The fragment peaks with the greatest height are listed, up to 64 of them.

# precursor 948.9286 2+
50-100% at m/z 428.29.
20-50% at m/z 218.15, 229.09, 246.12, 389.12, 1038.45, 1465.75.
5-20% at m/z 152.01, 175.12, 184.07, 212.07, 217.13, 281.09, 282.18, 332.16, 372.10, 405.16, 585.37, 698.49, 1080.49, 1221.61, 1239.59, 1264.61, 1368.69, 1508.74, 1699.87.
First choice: NNC[Carbamidomethyl]PFSADENYR[Deamidated]PLAK (40%)
Ions assigned:
218.15 y2
428.29 y4
585.37 y5
1508.74 y13
229.09 b2
389.12 b3
212.07 b2-NH3
372.10 b3-NH3
282.18 int(PLA)
332.16 int(PFS)
405.16 int(C[Carbamidomethyl]PF)

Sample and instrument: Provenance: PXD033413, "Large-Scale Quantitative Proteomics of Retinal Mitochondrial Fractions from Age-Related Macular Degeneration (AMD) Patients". Organism: Homo sapiens. Conditions of this sample: material: retinal pigment epithelium, organelle-enriched fraction; clinical group: early AMD (Minnesota Grading System stage 2). The peptides come from proteins digested with trypsin. Which instrument? Orbitrap Fusion Lumos.